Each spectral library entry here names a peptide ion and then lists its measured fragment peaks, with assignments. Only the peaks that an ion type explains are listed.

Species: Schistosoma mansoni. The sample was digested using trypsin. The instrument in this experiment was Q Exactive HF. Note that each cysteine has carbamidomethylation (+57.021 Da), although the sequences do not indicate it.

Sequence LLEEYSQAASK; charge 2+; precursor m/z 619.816
86.095:100.0 <L/I immonium>
101.071:3.7 <Q immonium>
102.055:4.4 <E immonium>
129.102:13.7 <y1-18>
130.086:3.2 <y1-17>
136.075:16.9 <Y immonium>
147.113:7.4 <y1>
199.180:97.1 <a2>
215.138:11.3 <internal-LE-28>
216.097:4.1 <internal-SQ>
227.175:34.3 <b2>
231.097:4.1 <internal-EE-28>
234.145:13.9 <y2>
241.082:6.1 <internal-EE-18>
243.133:9.7 <internal-LE>
259.092:4.8 <internal-EE>
287.135:4.7 <internal-SQA>
305.181:12.7 <y3>
356.217:4.8 <b3>
361.150:3.1 <internal-YSQ-18>
376.218:19.8 <y4>
379.161:2.6 <internal-YSQ>
487.250:2.8 <y5-17>
504.279:8.1 <y5>
591.308:41.0 <y6>
754.372:49.0 <y7>
865.407:7.6 <y8-18>
883.416:41.6 <y8>
994.444:18.8 <y9-18>
1012.456:81.0 <y9>
1125.546:16.5 <y10>
Reliability: 0.99